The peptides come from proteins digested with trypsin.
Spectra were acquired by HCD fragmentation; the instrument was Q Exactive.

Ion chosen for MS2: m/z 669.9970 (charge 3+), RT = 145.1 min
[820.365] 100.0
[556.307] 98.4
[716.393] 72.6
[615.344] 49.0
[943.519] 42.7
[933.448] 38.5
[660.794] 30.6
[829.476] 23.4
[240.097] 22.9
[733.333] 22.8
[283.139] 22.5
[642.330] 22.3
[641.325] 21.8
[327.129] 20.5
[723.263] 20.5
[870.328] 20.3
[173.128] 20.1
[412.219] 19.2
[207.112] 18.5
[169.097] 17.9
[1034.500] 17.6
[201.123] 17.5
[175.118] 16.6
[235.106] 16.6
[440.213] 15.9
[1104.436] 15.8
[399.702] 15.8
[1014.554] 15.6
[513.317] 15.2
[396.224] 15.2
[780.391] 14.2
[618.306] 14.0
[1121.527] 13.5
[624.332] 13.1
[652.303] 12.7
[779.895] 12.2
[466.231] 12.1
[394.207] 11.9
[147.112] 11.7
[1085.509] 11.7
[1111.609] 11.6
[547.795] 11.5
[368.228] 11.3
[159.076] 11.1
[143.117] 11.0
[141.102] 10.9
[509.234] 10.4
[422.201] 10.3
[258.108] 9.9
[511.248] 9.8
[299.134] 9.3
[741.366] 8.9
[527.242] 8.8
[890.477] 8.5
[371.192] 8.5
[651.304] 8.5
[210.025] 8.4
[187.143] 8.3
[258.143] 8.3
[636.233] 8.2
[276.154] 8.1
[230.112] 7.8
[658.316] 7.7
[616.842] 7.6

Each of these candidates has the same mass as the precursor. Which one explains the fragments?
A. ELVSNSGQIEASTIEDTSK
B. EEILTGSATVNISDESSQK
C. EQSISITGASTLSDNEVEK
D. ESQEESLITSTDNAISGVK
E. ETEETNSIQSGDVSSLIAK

C, sequence EQSISITGASTLSDNEVEK. The matched b and y ions number 1 for A, 1 for B, 9 for C, 1 for D and 1 for E.

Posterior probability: 99%
What each peak is:
| m/z | ion |
|---|---|
| 820.37 | y7+ |
| 933.45 | y8+ |
| 240.10 | b2-H2O+ |
| 733.33 | y6+ |
| 327.13 | b3-H2O+ |
| 1034.50 | y9+ |
| 440.21 | b4-H2O+ |
| 618.31 | y5+ |
| 1121.53 | y10+ |
| 147.11 | y1+ |
| 509.23 | y9-NH3++ |
| 258.11 | b2+ |
| 527.24 | b5-H2O+ |
| 258.14 | y2-H2O+ |
| 276.15 | y2+ |
| 230.11 | a2+ |